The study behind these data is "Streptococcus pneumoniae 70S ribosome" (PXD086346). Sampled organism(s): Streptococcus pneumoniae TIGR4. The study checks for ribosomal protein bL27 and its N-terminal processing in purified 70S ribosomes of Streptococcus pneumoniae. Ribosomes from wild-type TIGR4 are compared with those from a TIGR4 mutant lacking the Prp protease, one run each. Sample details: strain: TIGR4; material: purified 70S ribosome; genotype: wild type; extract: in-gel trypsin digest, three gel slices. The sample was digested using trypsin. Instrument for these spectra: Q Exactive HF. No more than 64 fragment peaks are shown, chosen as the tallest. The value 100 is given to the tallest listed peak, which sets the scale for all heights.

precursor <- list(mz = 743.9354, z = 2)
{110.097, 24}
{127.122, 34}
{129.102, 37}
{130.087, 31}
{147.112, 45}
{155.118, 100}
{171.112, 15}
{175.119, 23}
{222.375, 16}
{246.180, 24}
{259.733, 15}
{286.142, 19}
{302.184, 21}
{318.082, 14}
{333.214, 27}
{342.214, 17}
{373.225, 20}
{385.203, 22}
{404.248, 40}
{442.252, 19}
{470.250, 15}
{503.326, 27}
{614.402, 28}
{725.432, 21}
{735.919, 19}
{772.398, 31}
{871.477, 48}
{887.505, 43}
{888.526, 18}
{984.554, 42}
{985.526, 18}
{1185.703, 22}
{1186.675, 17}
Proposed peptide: (+26.02)-KFANIGDVIVASVK (85%); another sequence or form (15%)
Calculated monoisotopic mass: 1485.8555 Da; Share of listed intensity explained: 69%; Protein's organism: Streptococcus pneumoniae; Order not fixed by the main ion series: N4-I5, G6-D7
Fragment matches:
127.12	a1
129.10	y1-H2O
130.09	y1-NH3
147.11	y1
155.12	b1
171.11	IG internal
246.18	y2
286.14	IGD internal
302.18	b2
333.21	y3
373.23	b3
404.25	y4
503.33	y5
772.40	b7
871.48	b8
887.51	y9
984.55	b9
1185.70	y12